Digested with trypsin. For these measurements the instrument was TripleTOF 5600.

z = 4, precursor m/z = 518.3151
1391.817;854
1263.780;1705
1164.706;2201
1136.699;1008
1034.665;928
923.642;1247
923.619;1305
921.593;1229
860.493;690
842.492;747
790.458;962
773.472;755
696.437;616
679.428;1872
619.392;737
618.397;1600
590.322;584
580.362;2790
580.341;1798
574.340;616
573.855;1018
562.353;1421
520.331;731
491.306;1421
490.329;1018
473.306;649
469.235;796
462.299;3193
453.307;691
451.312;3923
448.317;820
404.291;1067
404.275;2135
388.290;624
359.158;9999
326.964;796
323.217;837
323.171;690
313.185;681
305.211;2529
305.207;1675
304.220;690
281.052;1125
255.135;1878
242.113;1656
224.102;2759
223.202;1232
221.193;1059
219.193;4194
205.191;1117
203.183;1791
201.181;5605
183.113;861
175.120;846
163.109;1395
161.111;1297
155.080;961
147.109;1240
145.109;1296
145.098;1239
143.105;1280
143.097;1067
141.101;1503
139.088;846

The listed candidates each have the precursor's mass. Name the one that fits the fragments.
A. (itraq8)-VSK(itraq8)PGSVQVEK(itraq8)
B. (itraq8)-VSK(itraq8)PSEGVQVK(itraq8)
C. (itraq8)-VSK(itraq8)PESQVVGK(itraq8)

A

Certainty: 99%
Annotated peaks: 451.312 [y1 +K(itraq8)], 580.362 [y2 +E], 679.428 [y3 +V], 574.340 [y8++], 790.458 [y9++ +K(itraq8)], 404.275 [b1 +(itraq8)-V], 491.306 [b2 +S], 923.619 [b3 +K(itraq8)], 462.299 [b3++], 1164.706 [b6 +PGS], 1263.780 [b7 +V], 1391.817 [b8 +Q], 696.437 [b8++], 562.353 [y2-H2O], 473.306 [b2-H2O], 453.307 [b3-H2O++], 573.855 [b6-H2O++], 1136.699 [a6], 224.102 [int PGS-H2O], 242.113 [int PGS], 469.235 [int PGSVQ], 305.207 [intact tag]